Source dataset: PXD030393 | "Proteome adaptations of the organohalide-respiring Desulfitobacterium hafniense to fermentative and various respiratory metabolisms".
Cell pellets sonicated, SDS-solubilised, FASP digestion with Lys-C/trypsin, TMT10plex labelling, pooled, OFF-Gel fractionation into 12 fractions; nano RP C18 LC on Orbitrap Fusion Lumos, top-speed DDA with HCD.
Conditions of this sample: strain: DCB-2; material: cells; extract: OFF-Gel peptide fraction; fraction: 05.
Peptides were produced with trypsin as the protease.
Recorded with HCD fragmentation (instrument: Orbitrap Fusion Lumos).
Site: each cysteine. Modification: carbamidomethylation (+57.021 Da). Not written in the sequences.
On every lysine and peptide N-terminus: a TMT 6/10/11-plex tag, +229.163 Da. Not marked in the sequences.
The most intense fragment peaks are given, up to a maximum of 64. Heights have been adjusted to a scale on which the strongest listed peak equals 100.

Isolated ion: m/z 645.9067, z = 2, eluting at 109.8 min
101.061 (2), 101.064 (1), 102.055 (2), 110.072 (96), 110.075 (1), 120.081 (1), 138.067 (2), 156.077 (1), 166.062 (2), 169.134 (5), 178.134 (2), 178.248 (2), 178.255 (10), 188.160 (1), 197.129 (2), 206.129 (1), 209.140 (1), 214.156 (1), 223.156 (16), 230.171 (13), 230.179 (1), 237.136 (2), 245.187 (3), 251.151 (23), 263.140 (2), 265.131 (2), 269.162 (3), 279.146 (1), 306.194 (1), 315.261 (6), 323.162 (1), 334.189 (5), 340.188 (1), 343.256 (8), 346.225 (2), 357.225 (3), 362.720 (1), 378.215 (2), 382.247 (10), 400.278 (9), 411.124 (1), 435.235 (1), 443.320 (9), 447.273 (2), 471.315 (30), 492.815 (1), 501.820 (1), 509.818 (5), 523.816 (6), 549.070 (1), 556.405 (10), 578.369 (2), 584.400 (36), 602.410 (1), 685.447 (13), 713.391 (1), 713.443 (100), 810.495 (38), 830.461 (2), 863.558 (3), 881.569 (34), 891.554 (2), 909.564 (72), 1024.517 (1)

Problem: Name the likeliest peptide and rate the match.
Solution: IGALEPVHLL
Conf.: secure

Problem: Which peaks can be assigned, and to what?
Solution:
245.187 y2
382.247 y3
578.369 y5
343.256 b1
400.278 b2
471.315 b3
584.400 b4
713.443 b5
810.495 b6
909.564 b7
523.816 b8(2+)
891.554 b7-18
315.261 a1
443.320 a3
556.405 a4
685.447 a5
881.569 a7
169.134 PV-28 internal
197.129 PV internal
209.140 VH-28 internal
223.156 HL-28 internal
237.136 VH internal
251.151 HL internal
334.189 PVH internal
340.188 LEP internal
447.273 PVHL internal
102.055 imm. E
110.072 imm. H
230.171 whole tag

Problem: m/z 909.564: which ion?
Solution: m/z 909.564 represents b7, namely the first 7 residues (IGALEPV), charge 1+.

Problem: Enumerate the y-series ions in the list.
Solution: y2, y3 and y5.

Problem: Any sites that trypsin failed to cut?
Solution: It has none.